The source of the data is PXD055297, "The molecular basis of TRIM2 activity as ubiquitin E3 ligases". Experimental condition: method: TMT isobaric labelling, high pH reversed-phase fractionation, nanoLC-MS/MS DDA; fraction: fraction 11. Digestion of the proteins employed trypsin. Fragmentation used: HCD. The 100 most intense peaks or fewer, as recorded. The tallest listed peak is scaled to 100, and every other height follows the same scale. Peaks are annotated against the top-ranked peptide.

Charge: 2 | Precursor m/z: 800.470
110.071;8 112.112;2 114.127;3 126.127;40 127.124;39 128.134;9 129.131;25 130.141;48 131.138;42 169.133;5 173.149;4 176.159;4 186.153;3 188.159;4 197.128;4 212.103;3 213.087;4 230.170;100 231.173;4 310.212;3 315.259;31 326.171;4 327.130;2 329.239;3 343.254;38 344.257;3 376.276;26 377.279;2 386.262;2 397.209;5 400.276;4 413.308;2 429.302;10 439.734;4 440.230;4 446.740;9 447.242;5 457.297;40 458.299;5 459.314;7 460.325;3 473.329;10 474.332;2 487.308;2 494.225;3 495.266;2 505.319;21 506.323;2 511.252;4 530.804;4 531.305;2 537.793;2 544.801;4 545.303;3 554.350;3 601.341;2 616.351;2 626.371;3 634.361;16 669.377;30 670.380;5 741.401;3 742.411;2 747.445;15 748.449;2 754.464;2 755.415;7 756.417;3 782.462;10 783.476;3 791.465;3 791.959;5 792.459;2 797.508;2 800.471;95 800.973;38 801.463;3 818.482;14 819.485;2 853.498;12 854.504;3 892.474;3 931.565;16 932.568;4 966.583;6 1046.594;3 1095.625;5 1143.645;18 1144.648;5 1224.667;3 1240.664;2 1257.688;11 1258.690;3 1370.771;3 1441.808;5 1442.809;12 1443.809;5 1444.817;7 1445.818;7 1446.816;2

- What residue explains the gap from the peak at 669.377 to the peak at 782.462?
  The step is 113.085; leucine or isoleucine (L/I) has residue mass 113.084 and matches it.

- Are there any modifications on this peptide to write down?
  Yes - a TMT 6/10/11-plex tag on the N-terminus and a TMT 6/10/11-plex tag on K10.

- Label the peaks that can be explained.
  y1 +K[+229.1629]	376.28
y2 +E	505.32
y3 +E	634.36
y4 +L	747.45
y5 +A	818.48
y6 +L	931.57
y7 +D	1046.59
y8 +P	1143.65
y9 +N	1257.69
b1 +[+229.1629]-I	343.25
b2 +N	457.30
b3 +P	554.35
b4 +D	669.38
b5 +L	782.46
b6 +A	853.50
b7 +L	966.58
b8 +E	1095.63
b9 +E	1224.67
y2-H2O	487.31
y3-H2O	616.35
y9-NH3	1240.66
a1	315.26
a2	429.30
a5	754.46
prec-H2O(2+)	791.47
prec-NH3(2+)	791.96
prec(2+)	800.47
NP internal	212.10
PD internal	213.09
PDL internal	326.17
NPD internal	327.13
PDLA internal	397.21
tag ion	230.17
reporter ion	126.13
reporter ion	127.12
reporter ion	128.13
reporter ion	129.13
reporter ion	130.14
reporter ion	131.14
tag ion M+1	231.17
b1 M+1	344.26
y1 M+1	377.28
b2 M+1	458.30
y2 M+1	506.32
b4 M+1	670.38
y4 M+1	748.45
prec-NH3(2+) M+1	792.46
prec(2+) M+1	800.97
y5 M+1	819.49
b6 M+1	854.50
y6 M+1	932.57
y8 M+1	1144.65
y9 M+1	1258.69

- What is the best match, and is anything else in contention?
  [+229.1629]-INPDLALEEK[+229.1629]
Certainty: 0.99
Not ruled out: none in contention

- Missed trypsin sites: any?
  Missed cleavages: none.

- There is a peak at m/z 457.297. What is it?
  Peak at m/z 457.297, assigned b2: the first 2 residues (IN), charge 1+.

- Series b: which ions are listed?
  b1, b2, b3, b4, b5, b6, b7, b8 and b9.

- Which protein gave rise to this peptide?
  Stress-induced-phosphoprotein 1 (STIP1, P31948, Homo sapiens), residues 355 to 364 (shared; other genes: 1).